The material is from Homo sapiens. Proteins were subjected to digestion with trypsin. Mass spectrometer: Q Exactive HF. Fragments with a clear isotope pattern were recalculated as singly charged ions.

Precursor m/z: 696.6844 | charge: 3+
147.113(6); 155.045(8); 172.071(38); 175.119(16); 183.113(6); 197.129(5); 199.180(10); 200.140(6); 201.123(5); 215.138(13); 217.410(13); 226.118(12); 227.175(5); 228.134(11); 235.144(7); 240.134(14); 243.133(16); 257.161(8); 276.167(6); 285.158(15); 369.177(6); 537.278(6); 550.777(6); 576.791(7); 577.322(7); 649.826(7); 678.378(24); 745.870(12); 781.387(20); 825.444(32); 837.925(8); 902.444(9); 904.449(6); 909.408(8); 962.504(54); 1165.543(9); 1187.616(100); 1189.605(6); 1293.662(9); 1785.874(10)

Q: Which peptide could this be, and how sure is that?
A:
1. GNIELASSEPQHFTTTVTR [0.99]

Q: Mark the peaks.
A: b2-NH3 at 155.045 | b2 at 172.071 | y1 at 175.119 | int(TV-H2O) at 183.113 | int(NI-CO) at 200.140 | int(TV) at 201.123 | int(IE-CO) at 215.138 | int(PQ) at 226.118 | int(NI) at 228.134 | int(IE) at 243.133 | a3 at 257.161 | y2 at 276.167 | b3 at 285.158 | y11-H2O^2 at 649.826 | y6 at 678.378 | y13^2 at 745.870 | y14^2 at 781.387 | y7 at 825.444 | y15^2 at 837.925 | y16^2 at 902.444 | y8 at 962.504 | y10 at 1187.616 | y16-H2O at 1785.874

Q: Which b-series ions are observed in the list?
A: b2 and b3.

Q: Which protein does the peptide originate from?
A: LIM and calponin homology domains-containing protein 1 (LIMCH1, Q9UPQ0), residues 650 to 668.